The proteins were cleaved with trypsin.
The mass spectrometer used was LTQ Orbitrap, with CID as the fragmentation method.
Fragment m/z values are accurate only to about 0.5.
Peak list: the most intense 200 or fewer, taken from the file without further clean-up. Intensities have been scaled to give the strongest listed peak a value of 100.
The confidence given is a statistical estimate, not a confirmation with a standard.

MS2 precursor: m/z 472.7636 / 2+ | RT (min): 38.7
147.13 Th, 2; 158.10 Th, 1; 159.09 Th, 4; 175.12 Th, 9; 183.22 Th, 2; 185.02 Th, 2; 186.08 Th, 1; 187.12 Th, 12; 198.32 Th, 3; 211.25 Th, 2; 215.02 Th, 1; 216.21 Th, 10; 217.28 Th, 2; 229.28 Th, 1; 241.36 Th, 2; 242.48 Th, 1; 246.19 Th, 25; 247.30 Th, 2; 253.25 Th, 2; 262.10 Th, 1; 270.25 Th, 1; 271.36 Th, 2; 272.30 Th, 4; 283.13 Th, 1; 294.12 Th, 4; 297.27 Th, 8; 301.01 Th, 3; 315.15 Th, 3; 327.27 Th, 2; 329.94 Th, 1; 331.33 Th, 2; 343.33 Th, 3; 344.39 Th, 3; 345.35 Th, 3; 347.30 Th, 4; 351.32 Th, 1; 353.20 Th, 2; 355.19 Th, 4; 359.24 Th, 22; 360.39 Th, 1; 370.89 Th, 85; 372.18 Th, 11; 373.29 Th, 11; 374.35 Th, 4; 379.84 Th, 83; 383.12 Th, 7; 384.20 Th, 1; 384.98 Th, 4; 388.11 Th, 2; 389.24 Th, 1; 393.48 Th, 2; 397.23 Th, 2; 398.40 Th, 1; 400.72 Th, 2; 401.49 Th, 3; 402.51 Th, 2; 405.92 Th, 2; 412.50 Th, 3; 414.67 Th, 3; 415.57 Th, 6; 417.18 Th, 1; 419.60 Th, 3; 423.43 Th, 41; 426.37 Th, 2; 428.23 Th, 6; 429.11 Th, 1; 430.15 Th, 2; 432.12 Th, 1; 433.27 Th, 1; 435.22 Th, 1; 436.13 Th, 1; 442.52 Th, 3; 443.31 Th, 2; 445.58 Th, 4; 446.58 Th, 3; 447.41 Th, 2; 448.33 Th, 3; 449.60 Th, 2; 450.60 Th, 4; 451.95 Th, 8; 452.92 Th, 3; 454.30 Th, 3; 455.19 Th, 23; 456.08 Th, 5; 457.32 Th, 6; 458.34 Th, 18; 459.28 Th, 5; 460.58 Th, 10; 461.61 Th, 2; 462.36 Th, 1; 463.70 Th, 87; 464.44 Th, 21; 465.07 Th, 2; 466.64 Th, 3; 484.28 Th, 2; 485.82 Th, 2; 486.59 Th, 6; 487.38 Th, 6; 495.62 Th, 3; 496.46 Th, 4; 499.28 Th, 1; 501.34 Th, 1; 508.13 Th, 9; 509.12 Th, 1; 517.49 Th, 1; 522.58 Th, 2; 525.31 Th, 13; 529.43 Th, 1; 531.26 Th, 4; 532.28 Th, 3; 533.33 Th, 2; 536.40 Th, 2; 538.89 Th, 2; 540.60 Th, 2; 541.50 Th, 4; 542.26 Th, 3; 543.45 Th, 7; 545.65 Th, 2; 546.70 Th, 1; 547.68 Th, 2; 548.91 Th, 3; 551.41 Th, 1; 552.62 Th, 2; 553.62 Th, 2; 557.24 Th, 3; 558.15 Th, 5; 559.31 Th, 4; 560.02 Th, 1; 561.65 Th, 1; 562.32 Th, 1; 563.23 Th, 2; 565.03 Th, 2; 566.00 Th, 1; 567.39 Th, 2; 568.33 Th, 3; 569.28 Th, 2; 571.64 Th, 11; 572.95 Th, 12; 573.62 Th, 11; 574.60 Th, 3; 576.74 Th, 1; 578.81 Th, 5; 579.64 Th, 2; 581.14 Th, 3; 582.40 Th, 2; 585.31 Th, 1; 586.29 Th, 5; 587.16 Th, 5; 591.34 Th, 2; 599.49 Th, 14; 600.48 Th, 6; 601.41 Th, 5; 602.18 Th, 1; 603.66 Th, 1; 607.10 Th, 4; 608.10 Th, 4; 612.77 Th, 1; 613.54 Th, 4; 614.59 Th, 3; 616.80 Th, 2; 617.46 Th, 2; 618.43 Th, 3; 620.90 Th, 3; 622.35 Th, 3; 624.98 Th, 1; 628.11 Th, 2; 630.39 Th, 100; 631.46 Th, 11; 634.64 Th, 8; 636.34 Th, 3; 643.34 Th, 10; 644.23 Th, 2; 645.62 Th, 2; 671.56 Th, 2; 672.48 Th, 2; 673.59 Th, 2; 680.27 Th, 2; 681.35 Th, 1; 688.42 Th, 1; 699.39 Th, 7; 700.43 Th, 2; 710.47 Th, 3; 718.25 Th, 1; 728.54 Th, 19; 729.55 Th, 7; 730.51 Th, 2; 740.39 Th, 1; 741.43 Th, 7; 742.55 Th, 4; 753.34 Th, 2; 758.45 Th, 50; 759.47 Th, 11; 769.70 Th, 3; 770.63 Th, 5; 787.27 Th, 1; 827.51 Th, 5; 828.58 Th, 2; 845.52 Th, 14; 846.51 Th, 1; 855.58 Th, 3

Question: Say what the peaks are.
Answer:
| m/z | ion |
|---|---|
| 175.12 | y1 +R |
| 246.19 | y2 +A |
| 359.24 | y3 +L |
| 458.34 | y4 +V |
| 630.39 | y6 +GD |
| 758.45 | y7 +Q |
| 379.84 | y7 2+ |
| 845.52 | y8 +S |
| 423.43 | y8 2+ |
| 187.12 | b2 +VS |
| 315.15 | b3 +Q |
| 372.18 | b4 +G |
| 586.29 | b6 +DV |
| 699.39 | b7 +L |
| 741.43 | y7-NH3 |
| 370.89 | y7-H2O 2+ |
| 827.51 | y8-H2O |
| 297.27 | b3-H2O |
| 355.19 | b4-NH3 |
| 568.33 | b6-H2O |
| 159.09 | a2 |
| 463.70 | prec-H2O 2+ |
| 360.39 | y3 13C |
| 631.46 | y6 13C |
| 700.43 | b7 13C |
| 742.55 | y7-NH3 13C |
| 759.47 | y7 13C |
| 828.58 | y8-H2O 13C |
| 846.51 | y8 13C |

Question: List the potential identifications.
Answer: VSQGDVLAR, 99%

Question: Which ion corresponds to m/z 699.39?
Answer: The m/z 699.39 peak is b7, meaning the first 7 residues (VSQGDVL), charge 1+.

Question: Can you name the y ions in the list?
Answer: y1, y2, y3, y4, y6, y7 and y8.

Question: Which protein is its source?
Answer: DNA-directed RNA polymerase subunit beta' (rpoC, A0A4R0BFH4, Rhizobium leguminosarum), residues 1109 to 1117.

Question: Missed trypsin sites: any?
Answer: There are none.